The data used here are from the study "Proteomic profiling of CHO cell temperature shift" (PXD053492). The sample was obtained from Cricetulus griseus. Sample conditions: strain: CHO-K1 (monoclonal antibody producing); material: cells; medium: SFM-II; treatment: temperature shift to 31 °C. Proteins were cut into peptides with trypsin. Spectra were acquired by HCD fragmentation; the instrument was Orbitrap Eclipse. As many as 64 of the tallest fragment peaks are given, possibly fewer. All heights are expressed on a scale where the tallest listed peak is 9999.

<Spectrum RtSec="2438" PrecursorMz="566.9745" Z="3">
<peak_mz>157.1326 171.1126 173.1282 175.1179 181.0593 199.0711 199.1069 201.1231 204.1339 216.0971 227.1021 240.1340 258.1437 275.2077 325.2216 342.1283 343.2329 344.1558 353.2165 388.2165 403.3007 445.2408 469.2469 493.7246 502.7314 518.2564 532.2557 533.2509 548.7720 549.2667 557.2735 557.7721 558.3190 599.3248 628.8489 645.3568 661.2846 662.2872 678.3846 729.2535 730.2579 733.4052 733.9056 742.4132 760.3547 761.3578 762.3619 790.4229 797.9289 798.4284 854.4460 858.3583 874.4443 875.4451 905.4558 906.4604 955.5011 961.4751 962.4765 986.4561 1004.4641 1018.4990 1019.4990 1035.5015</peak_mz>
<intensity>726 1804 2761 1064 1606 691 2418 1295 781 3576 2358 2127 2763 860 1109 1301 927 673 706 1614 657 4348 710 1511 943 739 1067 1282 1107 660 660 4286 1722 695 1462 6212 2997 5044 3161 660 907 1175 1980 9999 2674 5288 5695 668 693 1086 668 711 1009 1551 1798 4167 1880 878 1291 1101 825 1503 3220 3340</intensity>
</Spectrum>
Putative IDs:
- SQQVRPASTVSLGPSGK (confidence 99%)
Mods: none; Elemental formula: C71H123N23O25; Backbone bonds with an ion: 11 of 16; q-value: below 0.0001; Order not shown by the fragments: S1-Q2, P6-S8, P14-S15, G16-K17
Labelled peaks: 199.0711 (b2-17), 204.1339 (y2), 216.0971 (b2), 240.1340 (internal SLG-18), 258.1437 (internal SLG), 344.1558 (b3), 388.2165 (y4), 445.2408 (y5), 469.2469 (b9-18(2+)), 558.3190 (y6), 599.3248 (b5), 628.8489 (y13(2+)), 645.3568 (y7), 678.3846 (y14(2+)), 733.4052 (y15-18(2+)), 733.9056 (y15-17(2+)), 742.4132 (y15(2+)), 797.9289 (y16-17(2+)), 798.4284 (y16-17(2+) isotope), 854.4460 (b8), 955.5011 (b9)